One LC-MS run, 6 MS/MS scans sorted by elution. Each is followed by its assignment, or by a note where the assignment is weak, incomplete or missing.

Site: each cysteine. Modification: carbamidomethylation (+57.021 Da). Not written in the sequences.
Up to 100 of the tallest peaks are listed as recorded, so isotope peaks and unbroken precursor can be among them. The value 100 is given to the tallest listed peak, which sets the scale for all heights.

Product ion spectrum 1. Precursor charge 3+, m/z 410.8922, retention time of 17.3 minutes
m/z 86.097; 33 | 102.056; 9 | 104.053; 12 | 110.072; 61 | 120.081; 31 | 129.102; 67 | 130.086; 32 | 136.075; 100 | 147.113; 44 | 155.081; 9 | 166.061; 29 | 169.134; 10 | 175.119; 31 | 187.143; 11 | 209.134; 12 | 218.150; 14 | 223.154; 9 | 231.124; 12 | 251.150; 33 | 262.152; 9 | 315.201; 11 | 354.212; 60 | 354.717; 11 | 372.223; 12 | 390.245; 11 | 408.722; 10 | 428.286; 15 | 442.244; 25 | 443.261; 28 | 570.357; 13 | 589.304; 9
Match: KHPVYYAGPAK (high)
Molecular formula: C59H87N15O14
Monoisotopic mass: 1229.6557 Da
Matched intensity: 57%
Bond coverage: 5 of 10
Identified fragments: imm. Y = 136.08, y(1)-H2O = 129.10, imm. H = 110.07, y(4)-H2O = 354.21, y(1) = 147.11, y(1)-NH3 = 130.09, y(5) = 443.26, y(2) = 218.15, y(4) = 372.22, y(3) = 315.20, int. GP = 155.08

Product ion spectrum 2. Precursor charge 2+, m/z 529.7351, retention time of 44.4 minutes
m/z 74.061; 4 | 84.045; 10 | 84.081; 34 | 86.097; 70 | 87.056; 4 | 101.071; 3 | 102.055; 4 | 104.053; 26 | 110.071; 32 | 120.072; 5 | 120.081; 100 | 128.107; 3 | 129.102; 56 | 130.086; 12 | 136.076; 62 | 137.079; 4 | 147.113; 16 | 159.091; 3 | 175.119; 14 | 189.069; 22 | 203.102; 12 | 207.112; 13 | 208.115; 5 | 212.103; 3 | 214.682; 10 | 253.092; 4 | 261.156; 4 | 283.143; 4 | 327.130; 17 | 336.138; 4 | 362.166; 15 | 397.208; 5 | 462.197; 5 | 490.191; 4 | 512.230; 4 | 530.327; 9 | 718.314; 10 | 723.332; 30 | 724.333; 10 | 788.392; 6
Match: MGFPNDYSK (moderate)
Identified fragments: imm. F = 120.08, imm. Y = 136.08, y(1)-H2O = 129.10, imm. K-NH3 = 84.08, y(6) = 723.33, imm. M = 104.05, b(2) = 189.07, int. PND = 327.13, y(1) = 147.11, y(6)^2 = 362.17, y(1)-NH3 = 130.09, y(6)+i = 724.33, y(3) = 397.21, imm. N = 87.06, b(3) = 336.14, y(4) = 512.23, int. PNDY = 490.19, imm. Y+i = 137.08, int. PN = 212.10

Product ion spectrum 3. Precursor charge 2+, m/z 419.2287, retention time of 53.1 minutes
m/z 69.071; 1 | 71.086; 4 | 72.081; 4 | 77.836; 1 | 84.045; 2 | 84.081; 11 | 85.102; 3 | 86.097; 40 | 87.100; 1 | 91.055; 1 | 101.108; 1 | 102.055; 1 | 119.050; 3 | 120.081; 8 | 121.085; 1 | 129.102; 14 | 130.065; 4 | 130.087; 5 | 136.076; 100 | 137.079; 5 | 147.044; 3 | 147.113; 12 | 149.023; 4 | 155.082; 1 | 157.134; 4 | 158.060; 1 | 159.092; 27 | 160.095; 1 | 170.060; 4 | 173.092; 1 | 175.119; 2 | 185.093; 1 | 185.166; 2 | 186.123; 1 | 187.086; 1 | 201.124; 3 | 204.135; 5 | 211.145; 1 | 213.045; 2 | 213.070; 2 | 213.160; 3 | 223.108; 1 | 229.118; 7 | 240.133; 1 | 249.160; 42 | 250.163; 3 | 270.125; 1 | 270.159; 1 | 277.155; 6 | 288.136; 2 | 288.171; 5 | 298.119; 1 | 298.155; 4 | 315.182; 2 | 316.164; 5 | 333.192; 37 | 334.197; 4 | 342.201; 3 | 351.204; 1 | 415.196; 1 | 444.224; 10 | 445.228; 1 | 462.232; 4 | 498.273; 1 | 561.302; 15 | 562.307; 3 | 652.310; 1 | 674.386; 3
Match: unknown

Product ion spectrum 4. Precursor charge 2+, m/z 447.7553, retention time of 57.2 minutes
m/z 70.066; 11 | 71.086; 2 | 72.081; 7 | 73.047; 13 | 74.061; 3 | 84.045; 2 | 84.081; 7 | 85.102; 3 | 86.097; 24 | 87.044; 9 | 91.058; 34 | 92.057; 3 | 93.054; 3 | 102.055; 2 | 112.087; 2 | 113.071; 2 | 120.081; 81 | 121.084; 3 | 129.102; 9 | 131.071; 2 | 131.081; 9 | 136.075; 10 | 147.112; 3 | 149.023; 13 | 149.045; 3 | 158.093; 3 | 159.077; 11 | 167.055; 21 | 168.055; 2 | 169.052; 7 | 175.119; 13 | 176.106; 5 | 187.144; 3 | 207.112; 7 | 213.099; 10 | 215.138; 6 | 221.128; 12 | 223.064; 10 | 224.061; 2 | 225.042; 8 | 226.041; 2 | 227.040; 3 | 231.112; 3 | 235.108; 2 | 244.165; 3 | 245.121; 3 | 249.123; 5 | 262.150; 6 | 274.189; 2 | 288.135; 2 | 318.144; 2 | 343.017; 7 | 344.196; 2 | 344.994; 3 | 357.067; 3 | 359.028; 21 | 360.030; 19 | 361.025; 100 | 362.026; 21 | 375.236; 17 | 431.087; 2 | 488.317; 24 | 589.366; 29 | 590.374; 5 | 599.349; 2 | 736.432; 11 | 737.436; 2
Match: ASFTLLSR (high)
Molecular formula: C40H67N11O12
Monoisotopic mass: 893.4971 Da
Matched intensity: 36%
Bond coverage: 6 of 7
Identified fragments: imm. F = 120.08, y(5) = 589.37, imm. L/I = 86.10, y(4) = 488.32, y(3) = 375.24, y(1) = 175.12, b(2) = 159.08, y(6) = 736.43, a(2) = 131.08, y(2) = 262.15, y(5)+i = 590.37, y(1)-NH3 = 158.09, imm. F+i = 121.08, imm. T = 74.06, y(2)-NH3 = 245.12, imm. R-NH3 = 112.09, y(6)+i = 737.44, b(3)-H2O = 288.14

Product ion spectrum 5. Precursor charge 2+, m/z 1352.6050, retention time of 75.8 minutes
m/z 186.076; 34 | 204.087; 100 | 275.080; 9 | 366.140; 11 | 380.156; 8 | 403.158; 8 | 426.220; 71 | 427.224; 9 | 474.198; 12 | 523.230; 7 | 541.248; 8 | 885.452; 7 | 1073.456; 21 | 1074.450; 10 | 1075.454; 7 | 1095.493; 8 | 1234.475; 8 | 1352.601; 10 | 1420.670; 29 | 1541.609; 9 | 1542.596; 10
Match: no peptide assigned

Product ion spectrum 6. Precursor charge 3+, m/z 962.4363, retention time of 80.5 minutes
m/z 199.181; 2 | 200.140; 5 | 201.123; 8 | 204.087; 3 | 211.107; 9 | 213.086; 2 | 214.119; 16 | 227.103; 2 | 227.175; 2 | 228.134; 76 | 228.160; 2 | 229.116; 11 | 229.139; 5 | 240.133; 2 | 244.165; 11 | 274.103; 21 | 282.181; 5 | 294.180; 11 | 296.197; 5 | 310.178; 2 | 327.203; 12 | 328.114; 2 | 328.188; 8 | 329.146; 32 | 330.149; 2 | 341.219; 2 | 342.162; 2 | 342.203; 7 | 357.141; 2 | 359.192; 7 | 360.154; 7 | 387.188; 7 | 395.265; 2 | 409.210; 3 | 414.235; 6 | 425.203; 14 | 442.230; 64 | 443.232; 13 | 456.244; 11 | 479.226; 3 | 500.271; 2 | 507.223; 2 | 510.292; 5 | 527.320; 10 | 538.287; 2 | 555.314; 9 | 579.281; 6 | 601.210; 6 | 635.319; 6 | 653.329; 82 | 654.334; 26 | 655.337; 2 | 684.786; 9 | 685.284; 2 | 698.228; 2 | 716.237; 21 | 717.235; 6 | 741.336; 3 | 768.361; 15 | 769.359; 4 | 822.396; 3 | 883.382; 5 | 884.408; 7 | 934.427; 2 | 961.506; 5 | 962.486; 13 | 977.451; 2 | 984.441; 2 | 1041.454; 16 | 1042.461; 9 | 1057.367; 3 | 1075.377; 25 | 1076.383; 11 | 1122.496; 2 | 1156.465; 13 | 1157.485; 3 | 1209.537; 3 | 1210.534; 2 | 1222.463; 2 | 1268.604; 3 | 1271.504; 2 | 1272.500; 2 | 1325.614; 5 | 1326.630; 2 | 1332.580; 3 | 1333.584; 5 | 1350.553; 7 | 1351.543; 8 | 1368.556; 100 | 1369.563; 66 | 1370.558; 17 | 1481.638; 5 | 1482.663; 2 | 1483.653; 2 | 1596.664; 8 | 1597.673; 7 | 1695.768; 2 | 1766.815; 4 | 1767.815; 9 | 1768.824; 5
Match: no peptide assigned

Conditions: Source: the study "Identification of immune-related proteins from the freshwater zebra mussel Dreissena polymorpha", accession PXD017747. Taxon: Dreissena polymorpha. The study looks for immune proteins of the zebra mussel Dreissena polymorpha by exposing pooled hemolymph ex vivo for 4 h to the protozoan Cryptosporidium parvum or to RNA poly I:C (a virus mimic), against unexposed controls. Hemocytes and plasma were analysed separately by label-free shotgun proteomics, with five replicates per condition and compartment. Enzyme: trypsin. Data acquired on Q Exactive HF.